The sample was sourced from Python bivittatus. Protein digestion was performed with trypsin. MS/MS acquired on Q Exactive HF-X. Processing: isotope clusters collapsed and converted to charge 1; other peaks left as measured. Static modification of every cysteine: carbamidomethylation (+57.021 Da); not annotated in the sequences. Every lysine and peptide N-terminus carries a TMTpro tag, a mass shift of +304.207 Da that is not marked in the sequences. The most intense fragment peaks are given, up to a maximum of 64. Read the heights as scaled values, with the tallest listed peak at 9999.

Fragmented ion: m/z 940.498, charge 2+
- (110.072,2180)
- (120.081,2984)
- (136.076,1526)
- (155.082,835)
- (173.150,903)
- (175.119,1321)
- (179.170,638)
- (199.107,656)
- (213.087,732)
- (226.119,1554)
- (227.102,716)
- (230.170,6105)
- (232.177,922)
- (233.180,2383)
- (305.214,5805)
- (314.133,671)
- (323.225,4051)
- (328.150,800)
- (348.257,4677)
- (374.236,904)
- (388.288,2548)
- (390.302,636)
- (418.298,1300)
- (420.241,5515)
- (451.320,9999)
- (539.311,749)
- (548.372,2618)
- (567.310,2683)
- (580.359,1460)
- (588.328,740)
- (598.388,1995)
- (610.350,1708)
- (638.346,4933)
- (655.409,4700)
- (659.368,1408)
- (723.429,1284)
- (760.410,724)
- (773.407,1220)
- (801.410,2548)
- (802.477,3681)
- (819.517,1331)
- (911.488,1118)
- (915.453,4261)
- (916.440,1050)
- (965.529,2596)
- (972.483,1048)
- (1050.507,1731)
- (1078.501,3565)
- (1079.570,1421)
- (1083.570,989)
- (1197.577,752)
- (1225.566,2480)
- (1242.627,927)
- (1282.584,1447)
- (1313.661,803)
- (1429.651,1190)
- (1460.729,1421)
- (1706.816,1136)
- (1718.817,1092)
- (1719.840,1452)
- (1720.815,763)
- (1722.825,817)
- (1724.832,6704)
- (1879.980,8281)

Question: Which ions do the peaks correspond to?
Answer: {"451.320": "y(1)", "1879.980": "p", "305.214": "tag ion", "420.241": "b(1)", "638.346": "b(3)", "655.409": "y(3)", "915.453": "b(5)", "802.477": "y(4)", "1078.501": "b(6)", "120.081": "imm(F)", "567.310": "b(2)", "965.529": "y(5)", "801.410": "b(4)", "1225.566": "b(7)", "598.388": "y(2)", "1050.507": "a(6)", "610.350": "a(3)", "136.076": "imm(Y)", "1282.584": "b(8)", "1079.570": "y(6)", "1460.729": "y(9)", "773.407": "a(4)", "1429.651": "b(9)", "1242.627": "y(7)", "1313.661": "y(8)", "1197.577": "a(7)", "539.311": "a(2)"}

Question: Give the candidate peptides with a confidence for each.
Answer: DFAYNYFGFK (prob. 0.99)

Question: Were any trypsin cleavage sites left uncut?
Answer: Zero missed sites.